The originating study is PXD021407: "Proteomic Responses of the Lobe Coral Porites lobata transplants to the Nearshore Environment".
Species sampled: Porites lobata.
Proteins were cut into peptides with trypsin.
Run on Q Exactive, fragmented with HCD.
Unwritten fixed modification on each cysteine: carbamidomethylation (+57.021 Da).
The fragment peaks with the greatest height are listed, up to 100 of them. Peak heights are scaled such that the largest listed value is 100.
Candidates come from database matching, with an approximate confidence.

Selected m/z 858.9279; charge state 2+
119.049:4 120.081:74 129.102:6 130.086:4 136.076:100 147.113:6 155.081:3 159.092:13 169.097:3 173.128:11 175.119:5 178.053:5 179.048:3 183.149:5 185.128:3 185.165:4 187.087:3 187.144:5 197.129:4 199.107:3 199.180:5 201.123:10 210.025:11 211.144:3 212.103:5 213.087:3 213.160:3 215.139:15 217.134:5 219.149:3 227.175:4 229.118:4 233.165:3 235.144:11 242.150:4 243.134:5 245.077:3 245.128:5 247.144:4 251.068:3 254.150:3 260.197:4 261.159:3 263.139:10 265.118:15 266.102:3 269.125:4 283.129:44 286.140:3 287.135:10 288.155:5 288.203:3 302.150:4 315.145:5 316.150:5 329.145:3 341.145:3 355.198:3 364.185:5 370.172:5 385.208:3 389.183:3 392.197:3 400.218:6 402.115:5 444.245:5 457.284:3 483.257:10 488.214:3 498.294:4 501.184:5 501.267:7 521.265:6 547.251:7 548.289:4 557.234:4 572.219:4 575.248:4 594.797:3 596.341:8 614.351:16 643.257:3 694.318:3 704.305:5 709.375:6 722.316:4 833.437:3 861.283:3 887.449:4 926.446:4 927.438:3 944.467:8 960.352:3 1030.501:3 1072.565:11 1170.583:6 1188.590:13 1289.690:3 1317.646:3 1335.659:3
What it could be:
- ITGQTISADGPFFVYT, very strong, 99%
Precursor mass error: +0.3 ppm
Share of listed intensity explained: 61%
Backbone bonds with an ion: 9 of 15
Protein match: Aldehyde dehydrogenase domain-containing protein (PLOB_00020019, A0ABN8RKQ5)
Organism: Porites lobata
Neutral mass: 1715.841 Da
Specificity: one end was not made by the enzyme
Residues the ladder does not order: I1-T2, G3-Q4, S7-D9, P11-F12, Y15-T16
Explained peaks:
imm. Y	136.08
imm. F	120.08
y2	283.13
b6	614.35
y2-H2O	265.12
b2	215.14
b12	1188.59
internal VY-CO	235.14
internal IS-CO	173.13
internal VY	263.14
b5-H2O	483.26
internal TGQ	287.14
internal IS	201.12
b10	944.47
b6-H2O	596.34
b5	501.27
b4	400.22
b12-H2O	1170.58
internal PF-CO	217.13
internal PF	245.13
a2	187.14
y3-H2O	364.19
b2-H2O	197.13
internal GPF	302.15
internal FV	247.14
b9	887.45
internal TGQ-H2O	269.13
y12	1317.65
b13	1335.66
b10-NH3	927.44
internal FV-CO	219.15
internal PFF	392.20
internal ADGP	341.15
internal GP	155.08
b3-H2O	254.15